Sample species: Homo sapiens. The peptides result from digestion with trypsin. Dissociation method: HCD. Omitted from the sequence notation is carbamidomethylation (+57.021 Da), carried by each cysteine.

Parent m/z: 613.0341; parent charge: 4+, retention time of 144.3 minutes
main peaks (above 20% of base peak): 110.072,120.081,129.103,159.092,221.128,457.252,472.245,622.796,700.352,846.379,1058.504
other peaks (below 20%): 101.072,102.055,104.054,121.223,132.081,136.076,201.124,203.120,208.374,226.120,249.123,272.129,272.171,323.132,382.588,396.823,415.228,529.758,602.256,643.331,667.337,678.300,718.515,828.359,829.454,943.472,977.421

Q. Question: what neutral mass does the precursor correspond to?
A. (m/z − 1.00728) × 4 = 2448.107 Da.

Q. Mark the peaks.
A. 272.171 y2; 457.252 y4; 643.331 y5; 700.352 y6; 943.472 y8; 472.245 y8^2; 1058.504 y9; 529.758 y9^2; 622.796 y10^2; 249.123 b2; 602.256 b5; 846.379 b7; 977.421 b8; 221.128 a2; 226.120 QP internal; 101.072 Q immonium; 102.055 E immonium; 104.054 M immonium; 110.072 H immonium; 120.081 F immonium; 159.092 W immonium

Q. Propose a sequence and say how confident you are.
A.
* TFTDHMLMVEWN[Deamidated]DKGWGQPR - 99%

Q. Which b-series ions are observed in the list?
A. b2, b5, b7 and b8.